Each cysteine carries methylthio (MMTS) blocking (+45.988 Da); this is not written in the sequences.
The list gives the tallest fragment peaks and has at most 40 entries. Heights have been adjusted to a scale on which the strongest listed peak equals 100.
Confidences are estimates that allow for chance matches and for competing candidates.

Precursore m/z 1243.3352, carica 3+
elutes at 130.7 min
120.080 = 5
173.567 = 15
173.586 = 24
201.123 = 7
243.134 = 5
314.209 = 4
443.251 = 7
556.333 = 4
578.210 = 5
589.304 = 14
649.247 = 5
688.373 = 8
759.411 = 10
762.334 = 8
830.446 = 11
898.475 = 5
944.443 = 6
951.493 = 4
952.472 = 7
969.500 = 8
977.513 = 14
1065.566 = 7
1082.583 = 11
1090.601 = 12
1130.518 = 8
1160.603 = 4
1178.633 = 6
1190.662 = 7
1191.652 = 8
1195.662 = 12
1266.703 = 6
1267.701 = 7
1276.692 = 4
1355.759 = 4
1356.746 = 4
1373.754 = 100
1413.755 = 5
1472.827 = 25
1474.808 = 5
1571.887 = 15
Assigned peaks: 589.30 -> y6, 688.37 -> y7, 759.41 -> y8, 830.45 -> y9, 977.51 -> y10, 1090.60 -> y11, 1276.69 -> y13, 1373.75 -> y14, 1472.83 -> y15, 1571.89 -> y16, 201.12 -> b2, 314.21 -> b3, 443.25 -> b4, 556.33 -> b5, 969.50 -> b10, 1082.58 -> b11, 1195.66 -> b12, 1266.70 -> b13, 951.49 -> b10-H2O, 952.47 -> b10-NH3, 1065.57 -> b11-NH3, 1178.63 -> b12-NH3, 243.13 -> LE internal, 120.08 -> imm(F), 1267.70 -> b13 iso1
Candidate: SLLELGGNNAIIAFEDADLSLVVPSVLFAAVGTAGQR
Confidence: firm, 99%
Molecular formula: C167H271N43O53
Precursor error: +0.1 ppm
Matched intensity: 74%
Bond coverage: 18 of 36
Protein: Alpha-aminoadipic semialdehyde dehydrogenase (Aldh7a1, Q9DBF1)
Neutral mass: 3726.984 Da

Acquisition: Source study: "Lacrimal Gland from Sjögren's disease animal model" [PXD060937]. The origin of the sample is Mus musculus. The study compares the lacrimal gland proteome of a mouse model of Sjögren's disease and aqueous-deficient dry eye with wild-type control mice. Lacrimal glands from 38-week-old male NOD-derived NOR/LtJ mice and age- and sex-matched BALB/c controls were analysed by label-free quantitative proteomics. Sample details: material: lacrimal gland; strain: NOR/LtJ (NOD-derived); health: Sjögren's disease model (dry eye); time: 38 weeks of age; extract: urea lysate, S-Trap tryptic digest. Digestion enzyme: trypsin. Instrument: Orbitrap Fusion ETD (fragmentation by HCD).